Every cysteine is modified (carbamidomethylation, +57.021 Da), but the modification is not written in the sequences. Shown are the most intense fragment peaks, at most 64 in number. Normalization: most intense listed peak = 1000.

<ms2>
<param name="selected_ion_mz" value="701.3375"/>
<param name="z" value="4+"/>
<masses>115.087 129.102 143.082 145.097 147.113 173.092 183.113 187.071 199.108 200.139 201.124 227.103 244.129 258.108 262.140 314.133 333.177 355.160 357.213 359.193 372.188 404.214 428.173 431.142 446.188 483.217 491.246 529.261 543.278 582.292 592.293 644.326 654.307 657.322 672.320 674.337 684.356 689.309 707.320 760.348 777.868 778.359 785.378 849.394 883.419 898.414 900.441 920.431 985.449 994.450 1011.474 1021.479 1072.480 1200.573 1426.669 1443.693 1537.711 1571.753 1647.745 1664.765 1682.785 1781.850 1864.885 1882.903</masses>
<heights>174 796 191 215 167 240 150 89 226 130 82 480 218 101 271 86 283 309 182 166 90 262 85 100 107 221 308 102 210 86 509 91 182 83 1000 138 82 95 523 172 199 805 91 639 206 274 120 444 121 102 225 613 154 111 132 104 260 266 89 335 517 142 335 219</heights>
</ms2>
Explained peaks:
147.113,y1+ +K
262.140,y2+ +D
333.177,y3+ +A
404.214,y4+ +A
491.246,y5+ +S
592.293,y6+ +T
707.320,y7+ +D
778.359,y8+ +A
849.394,y9+ +A
920.431,y10+ +A
1021.479,y11+ +T
357.213,b3+ +KLD
543.278,b5+ +GE
672.320,b6+ +E
898.414,b8+ +PE
985.449,b9+ +S
1072.480,b10+ +S
1200.573,b11+ +K
1426.669,b13+ +PE
777.868,b14++ +Q
1682.785,b15+ +Q
1781.850,b16+ +V
1882.903,b17+ +T
129.102,y1-H2O+
244.129,y2-H2O+
689.309,y7-H2O+
760.348,y8-H2O+
900.441,y18-H2O++
199.108,b4-NH3++
654.307,b6-H2O+
1537.711,b14-NH3+
1664.765,b15-H2O+
1864.885,b17-H2O+
644.326,a6+
115.087,int(AA-CO)
143.082,int(AA)
145.097,int(TA-CO)
173.092,int(TA)
183.113,int(VT-H2O)
187.071,int(GE)
201.124,int(VT)
227.103,int(EP)
258.108,int(EQ)
314.133,int(PES)
355.160,int(PEQ)
431.142,int(DGEE)
483.217,int(PEQQ)
529.261,int(PESSK)
582.292,int(PEQQV)
Peptide: KLDGEEPESSKPEQQVTAAADTSAADK (0.99)
Monoisotopic mass: 2801.3203 Da
Error: +0.2 ppm
Bonds covered: 21 of 26
Protein match: Cell division cycle and apoptosis regulator protein 1 (LOC118268117, A0A9R0D306)
Protein positions: 500-526
Neutral mass: 2801.321 Da

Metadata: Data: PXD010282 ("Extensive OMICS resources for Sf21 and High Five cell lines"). Species in the dataset: Spodoptera frugiperda and Trichoplusia ni. The sample: strain: Sf21; material: cells; extract: tryptic peptides, high pH reversed-phase prefractionated; method: MaxQuant Andromeda peak list, HCD FTMS. Enzyme: trypsin. Fragment peaks have been charge-reduced to 1+ wherever their charge could be determined.